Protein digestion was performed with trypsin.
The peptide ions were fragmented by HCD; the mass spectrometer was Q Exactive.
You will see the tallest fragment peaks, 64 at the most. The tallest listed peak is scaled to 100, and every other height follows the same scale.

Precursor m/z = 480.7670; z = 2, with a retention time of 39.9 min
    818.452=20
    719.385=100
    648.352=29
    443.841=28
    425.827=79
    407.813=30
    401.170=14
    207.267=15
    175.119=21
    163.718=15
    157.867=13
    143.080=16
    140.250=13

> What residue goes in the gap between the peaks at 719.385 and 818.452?
The gap is 99.067, which matches valine (V), residue mass 99.068.

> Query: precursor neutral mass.
959.519 Da, which is the difference m/z − 1.00728 multiplied by 2.

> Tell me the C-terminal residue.
R (arginine).

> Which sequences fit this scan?
- AAVAC[Carbamidomethyl]TVLR (0.99)

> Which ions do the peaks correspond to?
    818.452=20 [y7]
    719.385=100 [y6]
    648.352=29 [y5]
    443.841=28 [unassigned]
    425.827=79 [unassigned]
    407.813=30 [unassigned]
    401.170=14 [unassigned]
    207.267=15 [unassigned]
    175.119=21 [y1]
    163.718=15 [unassigned]
    157.867=13 [unassigned]
    143.080=16 [b2]
    140.250=13 [unassigned]

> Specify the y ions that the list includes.
y1, y5, y6 and y7.

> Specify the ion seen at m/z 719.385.
The ion y6 accounts for m/z 719.385: the last 6 residues (ACTVLR), charge 1+.

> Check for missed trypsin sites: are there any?
Zero missed sites.